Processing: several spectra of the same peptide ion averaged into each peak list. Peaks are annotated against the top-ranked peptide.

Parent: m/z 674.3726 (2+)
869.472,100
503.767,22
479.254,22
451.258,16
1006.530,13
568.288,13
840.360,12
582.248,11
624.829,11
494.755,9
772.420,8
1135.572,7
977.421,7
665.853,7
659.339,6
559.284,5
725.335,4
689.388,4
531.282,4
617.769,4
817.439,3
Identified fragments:
m/z 531.282: y(4)
m/z 659.339: y(5) +Q
m/z 772.420: y(6) +I
m/z 869.472: y(7) +P
m/z 1006.530: y(8) +H
m/z 503.767: y(8)++
m/z 1135.572: y(9) +E
m/z 568.288: y(9)++
m/z 624.829: y(10)++ +L
m/z 479.254: b(4)
m/z 689.388: b(6) +PI
m/z 817.439: b(7) +Q
m/z 559.284: y(9)-H2O++
m/z 451.258: a(4)
m/z 665.853: parent-NH3++
Rank 1: VLEHPIQQLDR - 99%
Elemental formula: C59H98N18O18 | Share of listed intensity explained: 84% | Backbone bonds with an ion: 7 of 10 | Order taken from the database: Q8-R11

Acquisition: Organism: Zea mays. The fragmentation method was CID.